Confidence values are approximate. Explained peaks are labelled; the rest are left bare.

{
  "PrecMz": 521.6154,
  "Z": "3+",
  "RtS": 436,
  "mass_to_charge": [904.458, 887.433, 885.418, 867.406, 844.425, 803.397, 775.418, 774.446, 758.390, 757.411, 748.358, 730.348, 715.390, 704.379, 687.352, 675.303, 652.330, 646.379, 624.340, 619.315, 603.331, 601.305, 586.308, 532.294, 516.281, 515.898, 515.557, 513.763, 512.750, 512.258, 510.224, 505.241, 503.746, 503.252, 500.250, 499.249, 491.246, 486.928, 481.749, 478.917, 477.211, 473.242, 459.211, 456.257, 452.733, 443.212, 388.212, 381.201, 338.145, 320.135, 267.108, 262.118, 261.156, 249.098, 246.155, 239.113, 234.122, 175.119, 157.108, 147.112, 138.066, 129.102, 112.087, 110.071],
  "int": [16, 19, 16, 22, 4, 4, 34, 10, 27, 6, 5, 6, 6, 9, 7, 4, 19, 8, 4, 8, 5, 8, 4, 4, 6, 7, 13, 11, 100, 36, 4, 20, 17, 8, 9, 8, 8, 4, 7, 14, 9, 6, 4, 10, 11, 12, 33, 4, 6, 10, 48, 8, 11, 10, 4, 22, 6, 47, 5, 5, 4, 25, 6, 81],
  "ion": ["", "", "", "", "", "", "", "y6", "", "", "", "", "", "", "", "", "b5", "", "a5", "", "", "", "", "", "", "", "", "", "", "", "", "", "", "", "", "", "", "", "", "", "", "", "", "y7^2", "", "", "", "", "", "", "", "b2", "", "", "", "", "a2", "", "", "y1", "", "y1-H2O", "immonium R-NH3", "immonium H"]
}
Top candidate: NFRPHHQETIRK [good]
PTMs: none
Calculated mass: 1561.8226 Da
Precursor error: +1.1 ppm
Backbone bonds with an ion: 4 of 11
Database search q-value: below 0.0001
Precursor neutral mass: 1561.824 Da
Residues whose order the peaks leave open: N1-F2, R3-H5, Q7-R11

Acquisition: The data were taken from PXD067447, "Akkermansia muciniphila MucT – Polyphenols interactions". The material is from Akkermansia muciniphila ATCC BAA-835. Conditions of this sample: strain: MucT (ATCC BAA-835); material: cells; medium: basal medium; treatment: vehicle control; time: 21 h. Peptides were produced with trypsin as the protease. Instrument: Orbitrap Exploris 480; fragmentation: HCD.